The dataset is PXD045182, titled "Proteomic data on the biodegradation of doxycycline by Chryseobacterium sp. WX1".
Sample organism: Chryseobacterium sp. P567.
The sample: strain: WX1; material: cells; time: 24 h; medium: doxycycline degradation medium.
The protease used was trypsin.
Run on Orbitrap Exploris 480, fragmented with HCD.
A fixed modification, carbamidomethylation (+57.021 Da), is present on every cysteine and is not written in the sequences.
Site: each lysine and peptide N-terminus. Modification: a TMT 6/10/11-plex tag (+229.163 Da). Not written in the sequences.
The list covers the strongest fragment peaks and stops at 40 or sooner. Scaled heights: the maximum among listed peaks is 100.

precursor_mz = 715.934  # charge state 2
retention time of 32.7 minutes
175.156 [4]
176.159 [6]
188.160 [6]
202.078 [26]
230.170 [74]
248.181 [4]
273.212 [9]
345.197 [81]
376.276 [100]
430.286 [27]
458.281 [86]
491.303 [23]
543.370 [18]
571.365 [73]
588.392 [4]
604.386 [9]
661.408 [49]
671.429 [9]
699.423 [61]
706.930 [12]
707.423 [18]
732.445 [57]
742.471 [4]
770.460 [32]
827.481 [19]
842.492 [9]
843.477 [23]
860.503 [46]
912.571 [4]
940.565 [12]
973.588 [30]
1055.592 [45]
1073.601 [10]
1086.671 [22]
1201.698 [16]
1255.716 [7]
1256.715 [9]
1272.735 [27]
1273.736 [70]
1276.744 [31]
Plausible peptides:
1. DLIQAGLDK | 99%
PTMs: only the fixed ones
Elemental formula: C58[13C]8H113N13[15N]2O19
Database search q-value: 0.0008
Protein match: Arginine--tRNA ligase (argS, A0AAD1DWL9)
Residues: 283-291
Stretches of unproven order: none
Peaks accounted for:
376.276	y1
491.303	y2
604.386	y3
661.408	y4
732.445	y5
860.503	y6
973.588	y7
1086.671	y8
345.197	b1
458.281	b2
571.365	b3
699.423	b4
770.460	b5
827.481	b6
940.565	b7
1055.592	b8
842.492	y6-H2O
843.477	y6-NH3
430.286	a2
543.370	a3
671.429	a4
912.571	a7
706.930	parent-H2O(2+)
707.423	parent-NH3(2+)
230.170	whole tag